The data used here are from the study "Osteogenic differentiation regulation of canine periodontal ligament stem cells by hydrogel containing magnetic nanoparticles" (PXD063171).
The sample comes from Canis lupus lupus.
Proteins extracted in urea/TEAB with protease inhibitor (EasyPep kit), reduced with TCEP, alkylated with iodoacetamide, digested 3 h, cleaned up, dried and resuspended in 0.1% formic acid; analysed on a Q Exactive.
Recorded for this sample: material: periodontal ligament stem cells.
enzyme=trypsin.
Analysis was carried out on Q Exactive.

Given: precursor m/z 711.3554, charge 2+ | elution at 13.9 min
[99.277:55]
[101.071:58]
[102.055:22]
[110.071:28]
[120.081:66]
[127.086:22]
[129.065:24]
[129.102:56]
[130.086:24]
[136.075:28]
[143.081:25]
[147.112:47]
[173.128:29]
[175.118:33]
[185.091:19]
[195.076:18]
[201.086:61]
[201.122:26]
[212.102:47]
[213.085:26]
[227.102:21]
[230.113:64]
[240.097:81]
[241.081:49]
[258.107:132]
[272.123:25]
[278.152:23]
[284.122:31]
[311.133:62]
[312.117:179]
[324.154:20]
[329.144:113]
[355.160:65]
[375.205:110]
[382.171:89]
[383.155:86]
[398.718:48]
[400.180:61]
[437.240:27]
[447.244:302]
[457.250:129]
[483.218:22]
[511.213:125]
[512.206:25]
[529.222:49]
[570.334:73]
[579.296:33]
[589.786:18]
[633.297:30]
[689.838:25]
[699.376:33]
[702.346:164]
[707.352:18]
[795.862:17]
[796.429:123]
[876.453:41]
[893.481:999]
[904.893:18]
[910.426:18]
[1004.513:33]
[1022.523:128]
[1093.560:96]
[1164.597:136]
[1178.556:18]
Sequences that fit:
1. QEAAEPPELPGQR [99%]
Molecular formula: C60H96N18O22
Theoretical neutral mass: 1420.6947 Da
Precursor error: +1.1 ppm
Backbone bonds with an ion: 9 of 12
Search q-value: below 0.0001
Stretches of unproven order: Q1-E2, P10-Q12
Assigned peaks: 175.118 y1 | 457.250 y4 | 570.334 y5 | 699.376 y6 | 796.429 y7 | 398.718 y7++ | 893.481 y8 | 447.244 y8++ | 1022.523 y9 | 1093.560 y10 | 1164.597 y11 | 258.107 b2 | 329.144 b3 | 400.180 b4 | 529.222 b5 | 876.453 y8-NH3 | 1004.513 y9-H2O | 240.097 b2-H2O | 241.081 b2-NH3 | 311.133 b3-H2O | 312.117 b3-NH3 | 382.171 b4-H2O | 383.155 b4-NH3 | 511.213 b5-H2O | 101.071 a1 | 230.113 a2 | 702.346 prec-H2O++ | 143.081 internal AA | 201.086 internal EA | 227.102 internal EP | 272.123 internal EAA | 324.154 internal EPP | 437.240 internal PPEL | 102.055 E immonium